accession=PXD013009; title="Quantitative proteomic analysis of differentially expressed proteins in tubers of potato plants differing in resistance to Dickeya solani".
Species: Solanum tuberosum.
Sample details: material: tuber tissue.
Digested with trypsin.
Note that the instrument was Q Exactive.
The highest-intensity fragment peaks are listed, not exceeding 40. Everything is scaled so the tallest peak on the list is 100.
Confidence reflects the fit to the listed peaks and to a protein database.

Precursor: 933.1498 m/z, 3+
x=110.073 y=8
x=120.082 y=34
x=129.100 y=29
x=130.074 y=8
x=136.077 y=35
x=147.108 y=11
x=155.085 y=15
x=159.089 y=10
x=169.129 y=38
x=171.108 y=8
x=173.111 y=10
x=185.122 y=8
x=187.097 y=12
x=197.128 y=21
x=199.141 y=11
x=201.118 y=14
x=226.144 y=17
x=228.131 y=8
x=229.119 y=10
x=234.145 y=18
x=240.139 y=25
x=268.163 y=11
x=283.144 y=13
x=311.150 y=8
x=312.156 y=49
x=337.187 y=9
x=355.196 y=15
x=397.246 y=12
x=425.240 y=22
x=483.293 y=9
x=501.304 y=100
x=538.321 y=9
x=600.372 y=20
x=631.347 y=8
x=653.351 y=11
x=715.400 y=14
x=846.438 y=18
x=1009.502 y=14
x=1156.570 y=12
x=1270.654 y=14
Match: GSIPVDILDTPKEYIFYMDVPGLSK
Certainty: 0.90
Formula: C130H201N27O39S
Calculated monoisotopic mass: 2796.4296 Da
Mass error: -0.7 ppm
Intensity explained: 63%
Bond coverage: 9 of 24
Observed mass: 2796.428 Da
Peak identities:
m/z 120.08: immonium F
m/z 136.08: immonium Y
m/z 197.13: PV internal
m/z 229.12: DI internal
m/z 234.15: y2
m/z 312.16: PVD internal
m/z 337.19: b4-H2O
m/z 355.20: b4
m/z 397.25: SIPV internal
m/z 425.24: IPVD internal
m/z 483.29: y5-H2O
m/z 501.30: y5
m/z 538.32: PVDIL internal
m/z 600.37: y6
m/z 631.35: PKEYI internal
m/z 653.35: PVDILD internal
m/z 715.40: y7
m/z 846.44: y8
m/z 1009.50: y9
m/z 1156.57: y10
m/z 1270.65: y22²⁺